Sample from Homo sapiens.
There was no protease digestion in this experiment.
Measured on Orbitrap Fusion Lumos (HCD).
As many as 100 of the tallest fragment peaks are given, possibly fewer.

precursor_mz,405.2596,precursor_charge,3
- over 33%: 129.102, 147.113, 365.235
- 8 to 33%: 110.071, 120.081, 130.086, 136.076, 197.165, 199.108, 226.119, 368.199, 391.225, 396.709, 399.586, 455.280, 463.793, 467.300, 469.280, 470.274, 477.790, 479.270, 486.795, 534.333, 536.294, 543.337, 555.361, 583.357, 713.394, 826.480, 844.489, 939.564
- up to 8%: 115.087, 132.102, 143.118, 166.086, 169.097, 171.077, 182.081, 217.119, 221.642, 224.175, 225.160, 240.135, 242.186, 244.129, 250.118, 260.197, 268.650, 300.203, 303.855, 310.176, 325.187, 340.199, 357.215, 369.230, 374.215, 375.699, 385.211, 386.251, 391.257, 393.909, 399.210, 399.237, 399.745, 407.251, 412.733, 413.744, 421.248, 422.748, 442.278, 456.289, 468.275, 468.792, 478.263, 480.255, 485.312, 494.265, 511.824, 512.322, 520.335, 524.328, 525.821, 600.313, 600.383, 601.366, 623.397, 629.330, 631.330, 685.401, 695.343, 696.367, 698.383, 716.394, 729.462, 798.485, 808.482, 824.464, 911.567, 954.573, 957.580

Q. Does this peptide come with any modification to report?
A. Negative.

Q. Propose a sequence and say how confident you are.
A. KLKDAREILK (99%)

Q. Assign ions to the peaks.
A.
129.102,y1-H2O+
365.235,y6++
147.113,y1+
130.086,y1-NH3+
543.337,y9++
826.480,y7-H2O+
844.489,y7+
486.795,y8++
469.280,b8-NH3++
477.790,b8++
470.274,internal-AREI
534.333,b9++
399.586,precursor-NH3+++
467.300,b4-H2O+
260.197,y2+
242.186,b2+
485.312,b4+
729.462,y6+
421.248,b7++
412.733,b7-NH3++
357.215,internal-LKD
225.160,b2-NH3+
413.744,y7-H2O++
399.237,internal-REI
525.821,b9-NH3++
422.748,y7++
954.573,b8+
512.322,internal-REIL
824.464,b7-NH3+
224.175,b2-H2O+

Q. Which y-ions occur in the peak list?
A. y1, y2, y6, y7, y8 and y9.

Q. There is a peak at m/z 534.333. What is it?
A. The peak at m/z 534.333 is the ion b9++, which here means the first 9 residues (KLKDAREIL), charge 2+.

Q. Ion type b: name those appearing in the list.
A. b2, b4, b7, b8 and b9.

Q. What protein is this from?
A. Deoxynucleoside triphosphate triphosphohydrolase SAMHD1 (SAMHD1, Q9Y3Z3), residues 437 to 446.